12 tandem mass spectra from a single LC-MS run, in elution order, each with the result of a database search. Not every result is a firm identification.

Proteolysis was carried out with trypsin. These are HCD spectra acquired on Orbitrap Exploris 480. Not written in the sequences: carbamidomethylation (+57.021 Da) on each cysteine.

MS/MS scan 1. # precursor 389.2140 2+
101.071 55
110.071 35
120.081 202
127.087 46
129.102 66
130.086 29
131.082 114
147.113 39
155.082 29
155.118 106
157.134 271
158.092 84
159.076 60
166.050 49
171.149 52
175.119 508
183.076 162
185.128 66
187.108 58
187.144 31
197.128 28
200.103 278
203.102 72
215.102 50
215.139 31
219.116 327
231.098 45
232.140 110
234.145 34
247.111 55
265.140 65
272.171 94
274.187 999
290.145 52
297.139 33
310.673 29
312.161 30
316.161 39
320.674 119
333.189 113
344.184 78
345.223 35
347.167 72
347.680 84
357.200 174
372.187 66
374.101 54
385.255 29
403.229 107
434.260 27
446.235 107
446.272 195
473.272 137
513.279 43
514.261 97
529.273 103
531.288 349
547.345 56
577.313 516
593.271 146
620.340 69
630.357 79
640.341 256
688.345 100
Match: VFEGIGR
Assignment confidence: 0.40
Peak assignments: {"imm(F)": 120.08, "y(1)-NH3": 158.09, "y(1)": 175.12, "y(2)": 232.14, "y(3)": 345.22, "y(5)-H2O": 513.28, "y(5)-NH3": 514.26, "y(5)": 531.29}

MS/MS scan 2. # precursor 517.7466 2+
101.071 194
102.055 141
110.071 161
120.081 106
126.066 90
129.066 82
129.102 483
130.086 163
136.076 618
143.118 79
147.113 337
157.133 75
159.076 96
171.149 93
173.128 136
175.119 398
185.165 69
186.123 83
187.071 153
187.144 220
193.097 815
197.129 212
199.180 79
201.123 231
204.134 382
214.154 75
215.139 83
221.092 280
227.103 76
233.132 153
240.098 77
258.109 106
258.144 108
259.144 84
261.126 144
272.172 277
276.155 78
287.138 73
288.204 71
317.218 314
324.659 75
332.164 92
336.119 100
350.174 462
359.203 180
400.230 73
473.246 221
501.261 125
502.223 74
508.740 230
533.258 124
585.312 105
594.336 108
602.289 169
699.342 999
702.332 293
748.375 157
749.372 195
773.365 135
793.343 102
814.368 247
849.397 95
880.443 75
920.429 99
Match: M[Oxidation]LAPEAEEK selected as M+1
Assignment confidence: 0.20
Also possible: QLEQ[Deamidated]EQMK 0.15; QLEQEQ[Deamidated]MK 0.10
Peak assignments under the best match: {"imm(E)": 102.06, "y(1)-H2O": 129.10, "y(1)-NH3": 130.09, "y(1)": 147.11, "b(2)-CH4SO": 197.13, "a(2)": 233.13, "y(2)-H2O": 258.14, "b(2)": 261.13, "y(2)": 276.16, "b(3)": 332.16, "y(6)": 702.33, "y(7)": 773.37}

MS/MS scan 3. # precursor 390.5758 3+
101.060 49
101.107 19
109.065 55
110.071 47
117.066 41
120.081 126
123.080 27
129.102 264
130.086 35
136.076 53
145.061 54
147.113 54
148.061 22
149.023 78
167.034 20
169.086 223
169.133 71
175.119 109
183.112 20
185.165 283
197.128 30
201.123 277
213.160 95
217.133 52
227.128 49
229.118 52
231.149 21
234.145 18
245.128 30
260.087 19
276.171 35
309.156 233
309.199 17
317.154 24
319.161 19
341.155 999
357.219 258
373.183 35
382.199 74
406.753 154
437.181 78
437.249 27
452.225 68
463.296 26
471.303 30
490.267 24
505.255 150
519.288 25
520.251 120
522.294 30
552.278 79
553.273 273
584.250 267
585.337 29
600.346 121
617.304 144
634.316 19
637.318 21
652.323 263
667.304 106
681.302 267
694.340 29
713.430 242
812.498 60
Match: AIGLVLPALDGK selected as M+3
Assignment confidence: 0.35
Peak assignments: {"imm(K)": 101.11, "y(1)-H2O": 129.10, "y(1)-NH3": 130.09, "y(1)": 147.11, "y(9)+++": 309.20, "y(3)": 319.16, "y(7)++": 357.22, "y(8)++": 406.75, "y(9)++": 463.30, "y(6)": 600.35, "y(7)": 713.43, "y(8)": 812.50}

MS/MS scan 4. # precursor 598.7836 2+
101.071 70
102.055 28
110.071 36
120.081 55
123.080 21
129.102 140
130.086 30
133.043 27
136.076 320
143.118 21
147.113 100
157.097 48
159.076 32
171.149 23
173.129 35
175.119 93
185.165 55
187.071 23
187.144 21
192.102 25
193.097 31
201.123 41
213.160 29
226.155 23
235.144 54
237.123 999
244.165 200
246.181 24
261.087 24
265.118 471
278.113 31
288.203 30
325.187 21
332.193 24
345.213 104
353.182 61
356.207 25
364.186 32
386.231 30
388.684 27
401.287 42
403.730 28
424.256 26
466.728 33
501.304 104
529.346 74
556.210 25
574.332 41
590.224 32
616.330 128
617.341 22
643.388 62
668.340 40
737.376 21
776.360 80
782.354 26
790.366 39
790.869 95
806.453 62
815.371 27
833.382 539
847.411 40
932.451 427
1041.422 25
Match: TYVGCN[Deamidated]GVTPK
Assignment confidence: 0.99
Modified residues: deamidation on N6
Peak assignments: {"y(1)-H2O": 129.10, "y(1)-NH3": 130.09, "imm(C(cam))": 133.04, "imm(Y)": 136.08, "y(1)": 147.11, "VG internal": 157.10, "VT-CO internal": 173.13, "VT internal": 201.12, "y(2)-H2O": 226.16, "a(2)": 237.12, "y(2)": 244.17, "b(2)": 265.12, "y(3)": 345.21, "b(3)": 364.19, "y(7)++": 388.68, "y(9)++": 466.73, "y(5)": 501.30, "y(6)": 616.33, "y(7)": 776.36, "y(8)-H2O": 815.37, "y(8)": 833.38, "y(9)": 932.45}

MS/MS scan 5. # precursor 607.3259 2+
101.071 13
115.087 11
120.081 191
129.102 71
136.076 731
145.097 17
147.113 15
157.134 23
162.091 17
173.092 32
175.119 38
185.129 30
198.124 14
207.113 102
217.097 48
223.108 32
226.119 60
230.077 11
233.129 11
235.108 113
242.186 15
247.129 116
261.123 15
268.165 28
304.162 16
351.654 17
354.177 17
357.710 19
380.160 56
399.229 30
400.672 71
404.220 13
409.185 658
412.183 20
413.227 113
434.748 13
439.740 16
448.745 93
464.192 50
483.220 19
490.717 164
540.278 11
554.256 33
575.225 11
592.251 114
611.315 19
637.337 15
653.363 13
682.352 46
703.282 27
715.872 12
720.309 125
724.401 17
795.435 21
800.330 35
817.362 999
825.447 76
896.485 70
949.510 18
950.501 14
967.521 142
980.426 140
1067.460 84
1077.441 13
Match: ATLKPEGQAALD
Assignment confidence: 0.50
Peak assignments: {"imm(Q)": 101.07, "a(2)": 145.10, "b(2)": 173.09, "y(2)": 247.13, "b(3)-H2O": 268.17, "b(8)-H2O++": 404.22, "b(8)++": 413.23, "b(9)-H2O++": 439.74, "b(9)++": 448.75, "b(8)": 825.45, "b(9)": 896.49, "b(10)-H2O": 949.51, "b(10)-NH3": 950.50, "b(10)": 967.52}

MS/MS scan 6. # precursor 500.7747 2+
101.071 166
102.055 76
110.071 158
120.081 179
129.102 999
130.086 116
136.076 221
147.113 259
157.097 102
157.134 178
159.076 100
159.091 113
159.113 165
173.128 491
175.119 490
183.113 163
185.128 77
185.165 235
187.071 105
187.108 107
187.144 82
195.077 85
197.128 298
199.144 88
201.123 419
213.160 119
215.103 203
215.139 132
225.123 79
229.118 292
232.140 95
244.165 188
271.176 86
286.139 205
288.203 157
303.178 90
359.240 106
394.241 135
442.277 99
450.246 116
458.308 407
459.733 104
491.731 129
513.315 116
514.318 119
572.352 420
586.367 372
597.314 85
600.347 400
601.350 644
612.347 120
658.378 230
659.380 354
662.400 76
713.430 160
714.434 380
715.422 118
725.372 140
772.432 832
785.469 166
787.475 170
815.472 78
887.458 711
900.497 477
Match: LDGEQGILR
Assignment confidence: 0.99
Modified residues: none | Termini: one end was not made by the enzyme
Peak assignments: {"imm(Q)": 101.07, "imm(E)": 102.06, "y(1)": 175.12, "a(2)": 201.12, "b(2)": 229.12, "y(2)-NH3": 271.18, "b(3)": 286.14, "y(2)": 288.20, "y(4)": 458.31, "y(5)": 586.37, "y(7)": 772.43, "y(8)": 887.46}

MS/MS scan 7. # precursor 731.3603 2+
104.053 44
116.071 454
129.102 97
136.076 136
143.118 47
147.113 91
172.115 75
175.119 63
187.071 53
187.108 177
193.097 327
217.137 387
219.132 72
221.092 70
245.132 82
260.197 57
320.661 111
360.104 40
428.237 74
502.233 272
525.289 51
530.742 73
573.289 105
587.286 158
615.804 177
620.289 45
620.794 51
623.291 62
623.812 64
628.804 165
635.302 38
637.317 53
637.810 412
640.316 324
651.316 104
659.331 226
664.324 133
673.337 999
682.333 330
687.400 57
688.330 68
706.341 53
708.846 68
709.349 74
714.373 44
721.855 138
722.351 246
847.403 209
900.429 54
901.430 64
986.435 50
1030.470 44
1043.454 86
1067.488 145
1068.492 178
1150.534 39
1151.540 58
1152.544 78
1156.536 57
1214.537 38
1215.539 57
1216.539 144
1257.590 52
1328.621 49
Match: DRRPDAYEGLTAP selected as M+1
Assignment confidence: 0.99
Modified residues: none
Peak assignments: {"y(1)": 116.07, "imm(Y)": 136.08, "DA internal": 187.07, "y(2)": 187.11, "b(3)": 428.24, "b(8)++": 502.23, "b(4)": 525.29, "b(9)++": 530.74, "b(10)++": 587.29, "b(5)-NH3": 623.29, "b(11)-H2O++": 628.80, "b(11)++": 637.81, "b(5)": 640.32, "b(12)-H2O++": 664.32, "p-H2O++": 721.86, "p-NH3++": 722.35, "b(8)-NH3": 986.44, "b(9)-NH3": 1043.45, "b(10)-NH3": 1156.54, "b(11)-NH3": 1257.59, "b(12)-NH3": 1328.62}

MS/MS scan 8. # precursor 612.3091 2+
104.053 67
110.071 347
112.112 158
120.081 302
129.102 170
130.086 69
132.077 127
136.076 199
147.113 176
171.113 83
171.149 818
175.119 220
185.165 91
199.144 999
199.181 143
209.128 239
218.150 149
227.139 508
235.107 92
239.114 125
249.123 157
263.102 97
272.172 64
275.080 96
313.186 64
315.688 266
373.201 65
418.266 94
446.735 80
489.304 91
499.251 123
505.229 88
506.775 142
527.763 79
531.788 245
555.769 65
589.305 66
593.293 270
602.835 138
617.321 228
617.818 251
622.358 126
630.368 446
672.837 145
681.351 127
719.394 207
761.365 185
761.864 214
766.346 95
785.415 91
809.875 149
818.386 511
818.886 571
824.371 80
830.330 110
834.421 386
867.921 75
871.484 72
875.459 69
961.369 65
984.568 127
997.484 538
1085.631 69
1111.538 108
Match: [Delta:H(2)C(2)]-LSYDTEASIAK
Assignment confidence: 0.65
Peak assignments: {"a(1)": 112.11, "y(1)-H2O": 129.10, "y(1)-NH3": 130.09, "imm(Y)": 136.08, "y(1)": 147.11, "a(2)": 199.14, "b(2)-H2O": 209.13, "y(2)": 218.15, "b(2)": 227.14, "y(4)": 418.27, "y(5)": 489.30, "y(9)++": 499.25, "b(4)": 505.23, "y(7)": 719.39, "y(8)": 834.42, "y(9)": 997.48}

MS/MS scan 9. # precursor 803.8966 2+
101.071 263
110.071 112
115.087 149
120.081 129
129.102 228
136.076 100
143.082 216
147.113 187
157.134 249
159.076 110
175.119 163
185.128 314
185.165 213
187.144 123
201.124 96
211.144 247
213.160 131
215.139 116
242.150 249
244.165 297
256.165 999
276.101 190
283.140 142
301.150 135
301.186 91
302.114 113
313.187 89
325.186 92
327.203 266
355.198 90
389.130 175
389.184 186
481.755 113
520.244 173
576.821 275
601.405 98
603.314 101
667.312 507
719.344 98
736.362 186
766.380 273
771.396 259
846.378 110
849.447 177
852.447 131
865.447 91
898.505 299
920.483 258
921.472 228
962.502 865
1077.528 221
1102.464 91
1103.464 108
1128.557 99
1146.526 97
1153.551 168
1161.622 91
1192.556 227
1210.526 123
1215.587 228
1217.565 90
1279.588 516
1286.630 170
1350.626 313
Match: AAIASDDPVVFM[Oxidation]EPK selected as M+1
Assignment confidence: 0.99
Modified residues: oxidation on M12
Peak assignments: {"a(2)": 115.09, "imm(F)": 120.08, "y(1)-H2O": 129.10, "b(2)": 143.08, "y(1)": 147.11, "AI-CO internal": 157.13, "AS internal": 159.08, "AI internal": 185.13, "y(2)": 244.17, "b(3)": 256.17, "b(4)": 327.20, "y(3)-H2O": 355.20, "ASDD internal": 389.13, "y(8)++": 481.76, "y(4)": 520.24, "y(5)-CH4SO": 603.31, "y(5)": 667.31, "PVVFM[Oxidation]E internal": 719.34, "y(6)": 766.38, "p-CH4SO++": 771.40, "y(7)": 865.45, "y(8)-CH4SO": 898.51, "b(10)-H2O": 921.47, "y(8)": 962.50, "y(9)": 1077.53, "y(10)-CH4SO": 1128.56, "y(10)": 1192.56, "y(11)-CH4SO": 1215.59, "y(11)": 1279.59, "y(12)-CH4SO": 1286.63, "y(12)": 1350.63}

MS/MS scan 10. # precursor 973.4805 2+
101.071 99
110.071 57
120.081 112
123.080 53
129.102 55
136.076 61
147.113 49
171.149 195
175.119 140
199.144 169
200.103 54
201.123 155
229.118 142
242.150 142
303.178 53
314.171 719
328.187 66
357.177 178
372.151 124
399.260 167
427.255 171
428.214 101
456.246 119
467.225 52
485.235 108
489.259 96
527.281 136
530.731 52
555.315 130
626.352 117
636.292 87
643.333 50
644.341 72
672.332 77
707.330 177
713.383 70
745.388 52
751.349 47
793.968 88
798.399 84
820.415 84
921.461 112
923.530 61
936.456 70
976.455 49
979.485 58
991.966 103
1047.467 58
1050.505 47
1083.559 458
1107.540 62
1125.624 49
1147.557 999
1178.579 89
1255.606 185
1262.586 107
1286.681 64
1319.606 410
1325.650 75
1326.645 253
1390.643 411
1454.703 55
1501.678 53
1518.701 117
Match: VVDLQAGDPETLAM[Oxidation]WQR selected as M+1
Assignment confidence: 0.99
Modified residues: oxidation on M14
Peak assignments: {"imm(Q)": 101.07, "a(2)": 171.15, "y(1)": 175.12, "b(2)": 199.14, "QA internal": 200.10, "DL-CO internal": 201.12, "DL internal": 229.12, "LQ internal": 242.15, "y(2)": 303.18, "b(3)": 314.17, "VDL internal": 328.19, "DLQ internal": 357.18, "QAGD internal": 372.15, "a(4)": 399.26, "b(4)": 427.26, "DLQA internal": 428.21, "VDLQ internal": 456.25, "y(3)": 489.26, "b(5)": 555.32, "b(6)": 626.35, "y(4)": 636.29, "y(5)-CH4SO": 643.33, "y(5)-CH4SO isotope": 644.34, "y(5)": 707.33, "b(8)": 798.40, "y(6)": 820.42, "y(7)": 921.46, "y(8)": 1050.51, "y(9)-CH4SO": 1083.56, "b(11)-H2O": 1107.54, "y(9)": 1147.56, "y(11)-CH4SO": 1255.61, "y(10)": 1262.59, "y(11)": 1319.61, "y(12)-CH4SO": 1326.65, "y(12)": 1390.64, "y(13)-CH4SO": 1454.70, "y(13)-NH3": 1501.68, "y(13)": 1518.70}

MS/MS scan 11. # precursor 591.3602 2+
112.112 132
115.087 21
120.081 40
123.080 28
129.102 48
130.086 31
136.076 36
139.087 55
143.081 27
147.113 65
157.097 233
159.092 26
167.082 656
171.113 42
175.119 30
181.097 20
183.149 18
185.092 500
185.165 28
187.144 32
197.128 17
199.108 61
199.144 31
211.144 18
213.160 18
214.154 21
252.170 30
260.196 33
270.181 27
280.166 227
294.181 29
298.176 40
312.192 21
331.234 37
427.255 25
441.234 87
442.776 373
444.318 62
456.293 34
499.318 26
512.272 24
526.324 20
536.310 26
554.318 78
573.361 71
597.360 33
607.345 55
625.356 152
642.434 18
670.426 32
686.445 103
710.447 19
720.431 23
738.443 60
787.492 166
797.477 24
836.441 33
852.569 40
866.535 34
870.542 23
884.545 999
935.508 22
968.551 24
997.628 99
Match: [Delta:H(2)C(2)]-ASLPTIELALK
Assignment confidence: 0.85
Modified residues: an acetaldehyde adduct on the N-terminus
Peak assignments: {"y(1)-H2O": 129.10, "y(1)-NH3": 130.09, "y(1)": 147.11, "a(2)": 157.10, "b(2)-H2O": 167.08, "PT-CO internal": 171.11, "PT-H2O internal": 181.10, "LP-CO internal": 183.15, "b(2)": 185.09, "PT internal": 199.11, "LP internal": 211.14, "y(2)": 260.20, "a(3)": 270.18, "b(3)-H2O": 280.17, "LPT-H2O internal": 294.18, "b(3)": 298.18, "LPT internal": 312.19, "y(3)": 331.23, "IELA internal": 427.26, "PTIE internal": 441.23, "y(8)++": 442.78, "y(4)": 444.32, "y(9)++": 499.32, "PTIEL internal": 554.32, "y(5)": 573.36, "PTIELA internal": 625.36, "y(6)": 686.45, "y(7)": 787.49, "y(8)-H2O": 866.54, "y(8)": 884.55, "y(9)": 997.63}

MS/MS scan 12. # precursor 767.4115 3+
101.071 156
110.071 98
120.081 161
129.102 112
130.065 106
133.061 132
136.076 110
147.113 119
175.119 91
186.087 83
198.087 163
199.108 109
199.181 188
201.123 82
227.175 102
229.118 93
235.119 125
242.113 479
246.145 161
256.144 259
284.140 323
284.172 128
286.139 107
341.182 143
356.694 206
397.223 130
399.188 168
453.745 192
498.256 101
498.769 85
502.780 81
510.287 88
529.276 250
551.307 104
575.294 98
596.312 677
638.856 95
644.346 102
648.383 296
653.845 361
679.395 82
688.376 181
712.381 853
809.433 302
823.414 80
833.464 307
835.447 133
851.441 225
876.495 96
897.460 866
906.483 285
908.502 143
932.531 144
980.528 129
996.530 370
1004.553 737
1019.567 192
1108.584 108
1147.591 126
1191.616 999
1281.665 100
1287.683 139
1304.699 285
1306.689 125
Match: [Delta:H(2)C(2)]-TNVPHIFAIGDIVGQPM[Oxidation]LAHK
Assignment confidence: 0.30
Peak assignments: {"imm(Q)": 101.07, "imm(H)": 110.07, "imm(F)": 120.08, "y(1)-H2O": 129.10, "y(1)": 147.11, "GQ internal": 186.09, "DI-CO internal": 201.12, "DI internal": 229.12, "PH internal": 235.12, "b(2)": 242.11, "y(2)": 284.17, "IGD internal": 286.14, "b(3)": 341.18, "y(6)++": 356.69, "b(8)++": 453.75, "y(9)++": 498.77, "b(9)++": 510.29, "b(5)": 575.29, "b(11)++": 596.31, "b(12)-NH3++": 644.35, "y(6)-CH4SO": 648.38, "PHIFAI internal": 679.40, "b(6)": 688.38, "y(6)": 712.38, "y(7)-NH3": 823.41, "y(8)-CH4SO": 833.46, "b(7)": 835.45, "y(8)": 897.46, "b(8)": 906.48, "y(9)-CH4SO": 932.53, "y(18)++": 980.53, "y(9)": 996.53, "b(9)": 1019.57, "b(11)": 1191.62, "y(12)": 1281.67, "b(12)-NH3": 1287.68, "b(12)": 1304.70}